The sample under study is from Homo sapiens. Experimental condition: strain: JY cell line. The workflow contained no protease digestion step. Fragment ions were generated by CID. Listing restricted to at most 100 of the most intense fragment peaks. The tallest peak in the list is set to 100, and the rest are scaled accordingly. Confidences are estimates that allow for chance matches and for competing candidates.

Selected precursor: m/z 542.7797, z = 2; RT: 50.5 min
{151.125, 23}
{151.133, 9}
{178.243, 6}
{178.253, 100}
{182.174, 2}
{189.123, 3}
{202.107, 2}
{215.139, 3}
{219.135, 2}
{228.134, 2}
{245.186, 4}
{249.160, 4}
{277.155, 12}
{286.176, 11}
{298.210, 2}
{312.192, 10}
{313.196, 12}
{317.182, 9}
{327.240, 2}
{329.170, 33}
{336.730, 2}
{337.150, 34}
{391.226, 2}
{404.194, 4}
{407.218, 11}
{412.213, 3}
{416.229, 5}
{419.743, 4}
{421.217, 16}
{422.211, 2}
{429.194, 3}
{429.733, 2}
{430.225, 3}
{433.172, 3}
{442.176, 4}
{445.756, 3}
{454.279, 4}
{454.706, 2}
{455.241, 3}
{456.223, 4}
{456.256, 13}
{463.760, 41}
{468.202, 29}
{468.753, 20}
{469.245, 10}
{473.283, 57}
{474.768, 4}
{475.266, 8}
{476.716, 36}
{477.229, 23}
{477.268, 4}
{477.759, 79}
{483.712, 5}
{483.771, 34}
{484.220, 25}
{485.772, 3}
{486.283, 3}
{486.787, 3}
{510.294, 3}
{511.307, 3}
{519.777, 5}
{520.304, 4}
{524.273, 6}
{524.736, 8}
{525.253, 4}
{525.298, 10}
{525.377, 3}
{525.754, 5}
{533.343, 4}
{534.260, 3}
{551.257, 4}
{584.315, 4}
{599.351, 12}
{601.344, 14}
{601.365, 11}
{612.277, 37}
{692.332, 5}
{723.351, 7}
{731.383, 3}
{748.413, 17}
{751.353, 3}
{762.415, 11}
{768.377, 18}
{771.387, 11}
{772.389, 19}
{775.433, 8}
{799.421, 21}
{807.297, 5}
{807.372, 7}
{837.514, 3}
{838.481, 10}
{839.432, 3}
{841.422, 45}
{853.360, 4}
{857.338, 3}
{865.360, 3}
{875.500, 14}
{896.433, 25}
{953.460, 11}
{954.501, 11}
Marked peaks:
  189.123 y2 +GL
  317.182 y3 +Q
  473.283 y4 +R
  601.344 y5 +Q
  748.413 y6 +F
  337.150 b3 +[-17.0265]-QPQ
  484.220 b4 +F
  612.277 b5 +Q
  768.377 b6 +R
  896.433 b7 +Q
  953.460 b8 +G
  477.229 b8^2+
  456.256 y4-17
  584.315 y5-17
  731.383 y6-17
  430.225 y7-17^2+
  751.353 b6-17
  456.223 a4
  404.194 QFQ internal
Likeliest peptide: [-17.0265]-QPQFQRQGL
Chance of being right: 99%
Could also be: n/a
Chemical formula: C48H73N15O14 | Calculated mass: 1083.5461 Da | Intensity explained: 26% | Backbone bonds with an ion: 6 of 8 | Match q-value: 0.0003 | Organism: Homo sapiens | Measured neutral mass: 1083.545 Da